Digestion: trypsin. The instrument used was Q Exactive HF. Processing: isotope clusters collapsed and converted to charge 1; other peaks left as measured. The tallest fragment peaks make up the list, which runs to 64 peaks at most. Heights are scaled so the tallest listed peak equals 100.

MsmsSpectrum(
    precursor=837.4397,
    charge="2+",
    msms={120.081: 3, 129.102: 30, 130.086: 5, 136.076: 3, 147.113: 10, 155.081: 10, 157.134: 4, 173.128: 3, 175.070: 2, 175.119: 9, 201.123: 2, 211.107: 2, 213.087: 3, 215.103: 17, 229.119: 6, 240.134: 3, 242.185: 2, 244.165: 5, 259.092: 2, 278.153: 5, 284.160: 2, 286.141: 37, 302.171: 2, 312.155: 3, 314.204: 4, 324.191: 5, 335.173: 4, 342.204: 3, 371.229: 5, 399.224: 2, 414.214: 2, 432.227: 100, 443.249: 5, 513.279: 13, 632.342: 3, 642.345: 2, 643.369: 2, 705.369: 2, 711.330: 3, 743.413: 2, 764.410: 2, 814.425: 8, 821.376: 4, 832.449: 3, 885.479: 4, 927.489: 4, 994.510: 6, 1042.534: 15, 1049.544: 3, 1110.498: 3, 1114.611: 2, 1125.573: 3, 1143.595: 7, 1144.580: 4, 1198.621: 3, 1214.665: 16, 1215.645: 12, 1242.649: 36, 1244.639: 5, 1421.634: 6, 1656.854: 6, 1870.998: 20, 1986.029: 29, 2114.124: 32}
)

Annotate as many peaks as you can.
[(147.113, "y1"), (278.153, "y2"), (335.173, "y3"), (432.227, "y4"), (632.342, "y6"), (513.279, "b4"), (814.425, "b7"), (1042.534, "b9"), (1143.595, "b10"), (1242.649, "b11"), (129.102, "y1-H2O"), (130.086, "y1-NH3"), (414.214, "y4-H2O"), (1144.580, "y11-NH3"), (1125.573, "b10-H2O"), (286.141, "int(DIG)")]

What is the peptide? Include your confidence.
RLQDIGMIDTVPGMK
Conf.: 99%
Alternative assignments: none found

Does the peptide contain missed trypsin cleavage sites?
1 altogether: after R1.